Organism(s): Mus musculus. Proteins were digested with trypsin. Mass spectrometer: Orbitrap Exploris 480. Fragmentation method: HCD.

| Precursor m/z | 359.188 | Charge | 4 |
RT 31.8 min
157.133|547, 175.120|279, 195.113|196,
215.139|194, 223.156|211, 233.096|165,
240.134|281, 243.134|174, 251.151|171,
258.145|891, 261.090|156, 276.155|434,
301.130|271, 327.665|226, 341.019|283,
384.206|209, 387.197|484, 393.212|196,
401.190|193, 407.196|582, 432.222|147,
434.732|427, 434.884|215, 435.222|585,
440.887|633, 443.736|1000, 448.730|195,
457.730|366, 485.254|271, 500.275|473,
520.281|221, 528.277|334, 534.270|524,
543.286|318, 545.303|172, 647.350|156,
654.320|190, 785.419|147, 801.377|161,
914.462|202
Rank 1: IEREKEELMEK, probability 99%
Theoretical neutral mass: 1432.7232 Da | Explained intensity: 43% | Bonds covered: 7 of 10 | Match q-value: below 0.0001 | Protein's organism: Mus musculus | Order not fixed by the main ion series: R3-E4, K5-E6, E10-K11
What each peak is: 215.139 is a2 | 243.134 is b2 | 258.145 is y2-H2O | 276.155 is y2 | 384.206 is b6-H2O++ | 393.212 is b6++ | 407.196 is y3 | 440.887 is y10+++ | 448.730 is b7-H2O++ | 457.730 is b7++ | 500.275 is int(KEEL) | 520.281 is y4 | 528.277 is b4 | 543.286 is int(EREK) | 785.419 is b6 | 914.462 is b7